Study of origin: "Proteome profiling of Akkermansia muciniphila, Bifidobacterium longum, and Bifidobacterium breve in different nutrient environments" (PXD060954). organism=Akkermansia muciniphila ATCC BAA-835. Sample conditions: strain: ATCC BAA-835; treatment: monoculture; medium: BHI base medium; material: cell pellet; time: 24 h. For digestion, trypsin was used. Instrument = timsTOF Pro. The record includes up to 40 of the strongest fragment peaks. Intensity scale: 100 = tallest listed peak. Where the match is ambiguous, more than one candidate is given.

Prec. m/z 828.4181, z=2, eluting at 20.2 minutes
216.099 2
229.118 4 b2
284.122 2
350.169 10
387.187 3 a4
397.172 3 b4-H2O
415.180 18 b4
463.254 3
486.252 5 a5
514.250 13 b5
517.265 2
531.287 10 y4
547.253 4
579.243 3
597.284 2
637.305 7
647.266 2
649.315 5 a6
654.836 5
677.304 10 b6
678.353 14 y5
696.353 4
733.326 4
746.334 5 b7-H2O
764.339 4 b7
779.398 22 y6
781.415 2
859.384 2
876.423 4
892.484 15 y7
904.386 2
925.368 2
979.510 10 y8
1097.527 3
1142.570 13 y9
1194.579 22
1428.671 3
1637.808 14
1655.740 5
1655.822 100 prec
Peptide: VEGEVYSITFDQLR [confident]
Mods: none | Share of listed intensity explained: 70% | Backbone bonds with an ion: 8 of 13 | Source protein: Lipopolysaccharide-assembly (Amuc_0609, B2UPG9) | Protein positions: 84-97 | Taxon: Akkermansia muciniphila
Further peaks fit a co-eluting peptide: SYVLPC(+57.02)GVASALYEK (2+, m/z 828.92): b3 350.169, b4 463.254, b8 876.423, y10 1097.527, y11 1194.579